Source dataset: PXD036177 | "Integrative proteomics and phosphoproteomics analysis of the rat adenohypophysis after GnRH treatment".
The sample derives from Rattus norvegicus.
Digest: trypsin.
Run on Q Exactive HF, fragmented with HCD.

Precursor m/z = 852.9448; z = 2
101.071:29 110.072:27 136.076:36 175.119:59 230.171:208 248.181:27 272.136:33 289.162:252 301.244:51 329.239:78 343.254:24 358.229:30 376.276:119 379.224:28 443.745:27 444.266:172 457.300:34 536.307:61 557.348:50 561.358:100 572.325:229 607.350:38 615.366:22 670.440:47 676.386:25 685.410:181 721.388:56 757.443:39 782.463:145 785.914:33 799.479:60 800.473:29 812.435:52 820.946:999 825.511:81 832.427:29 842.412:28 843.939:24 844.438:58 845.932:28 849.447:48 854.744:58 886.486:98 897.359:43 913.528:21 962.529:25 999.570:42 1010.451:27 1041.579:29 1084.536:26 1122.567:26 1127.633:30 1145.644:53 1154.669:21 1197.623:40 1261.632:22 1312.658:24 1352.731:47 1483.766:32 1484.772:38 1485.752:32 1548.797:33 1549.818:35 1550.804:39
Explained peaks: y_1 at 175.119; y_2 at 289.162; y_10 at 1261.632; b_1 at 329.239; b_2 at 444.266; b_3 at 557.348; b_4 at 670.440; b_5 at 799.479; b_6 at 913.528; b_7 at 1041.579; b_8 at 1154.669; y_2-NH3 at 272.136; y_7-CH4SO at 842.412; y_9-CH4SO at 1084.536; y_10-CH4SO at 1197.623; y_11-CH4SO at 1312.658; b_10-CH4SO at 1352.731; a_1 at 301.244; precursor-CH4SO++ at 820.946; precursor-H2O++ at 843.939; precursor-NH3++ at 844.438; imm. Q at 101.071; cleaved tag at 230.171
Candidates, best first:
- [TMT6plex]-VDILENQLM[Oxidation]DNR (99%)
Modified residues: a TMT 6/10/11-plex tag on the N-terminus and oxidation on M9
Monoisotopic mass: 1703.8715 Da
Mass error: +2.1 ppm
Bonds covered: 10 of 11
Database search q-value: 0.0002
Measured neutral mass: 1703.875 Da
Order taken from the database: M9-D10